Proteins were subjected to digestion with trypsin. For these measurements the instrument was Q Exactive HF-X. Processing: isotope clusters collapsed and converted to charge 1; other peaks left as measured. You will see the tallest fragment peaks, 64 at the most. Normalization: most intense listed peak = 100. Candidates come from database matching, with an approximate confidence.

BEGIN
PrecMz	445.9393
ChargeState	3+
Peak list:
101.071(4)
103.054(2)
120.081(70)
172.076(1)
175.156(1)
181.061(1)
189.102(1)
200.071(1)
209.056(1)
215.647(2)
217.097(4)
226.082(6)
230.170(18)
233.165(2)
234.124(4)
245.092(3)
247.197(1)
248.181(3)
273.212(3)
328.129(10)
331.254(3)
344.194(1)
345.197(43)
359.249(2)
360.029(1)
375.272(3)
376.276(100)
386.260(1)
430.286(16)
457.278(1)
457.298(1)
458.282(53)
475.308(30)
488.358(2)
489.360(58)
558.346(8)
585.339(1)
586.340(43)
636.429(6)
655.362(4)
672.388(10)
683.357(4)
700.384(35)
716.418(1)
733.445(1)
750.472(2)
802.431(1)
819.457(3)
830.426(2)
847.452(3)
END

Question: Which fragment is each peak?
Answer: y1 376.276; y2 489.360; y3 636.429; y4 750.472; b1 345.197; b2 458.282; b3 586.340; b4 700.384; b5 847.452; y1-NH3 359.249; y4-NH3 733.445; b4-NH3 683.357; b5-NH3 830.426; a2 430.286; a3 558.346; a4 672.388; a5 819.457; immonium Q 101.071; immonium F 120.081; cleaved tag 230.170

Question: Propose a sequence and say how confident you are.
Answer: [TMT6plex]-DLQNFLK[TMT6plex]
Match probability: 0.98
Other candidates: none in contention